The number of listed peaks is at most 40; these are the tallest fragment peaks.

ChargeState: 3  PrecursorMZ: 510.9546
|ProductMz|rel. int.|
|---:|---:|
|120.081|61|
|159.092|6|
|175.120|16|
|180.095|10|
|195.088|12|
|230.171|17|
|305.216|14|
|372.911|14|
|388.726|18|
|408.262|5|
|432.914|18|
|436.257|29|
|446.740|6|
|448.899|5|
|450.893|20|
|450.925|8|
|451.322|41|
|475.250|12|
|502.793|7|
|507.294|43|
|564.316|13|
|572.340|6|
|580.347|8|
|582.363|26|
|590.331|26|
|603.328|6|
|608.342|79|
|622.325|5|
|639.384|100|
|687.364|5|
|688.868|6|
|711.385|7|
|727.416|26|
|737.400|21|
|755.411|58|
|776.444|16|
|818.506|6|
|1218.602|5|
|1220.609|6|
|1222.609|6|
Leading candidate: [+304.2071]-MATFHGMK[+304.2071]
Estimated probability: 99%
Error: +5.0 ppm; Bond coverage: 7 of 7; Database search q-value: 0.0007; Protein: Choline kinase alpha (Chka, O54804); Residues: 228-235; Measured neutral mass: 1529.842 Da; Order not fixed by the main ion series: none
Identified fragments:
- 120.081: immonium F
- 195.088: internal HG
- 305.216: tag ion
- 388.726: y_4++
- 408.262: a_1+
- 436.257: b_1+
- 446.740: b_5++
- 451.322: y_1+
- 475.250: b_6++
- 507.294: b_2+
- 580.347: a_3+
- 582.363: y_2+
- 590.331: b_3-H2O+
- 608.342: b_3+
- 639.384: y_3+
- 727.416: a_4+
- 737.400: b_4-H2O+
- 755.411: b_4+
- 776.444: y_4+

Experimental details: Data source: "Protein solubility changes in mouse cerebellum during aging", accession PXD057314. Biological source: Mus musculus. The sample: run type: fraction series; material: cerebellum; fraction: 30. Protein cleavage by trypsin. Tandem mass spectra were obtained on Orbitrap Exploris 480 by means of HCD fragmentation.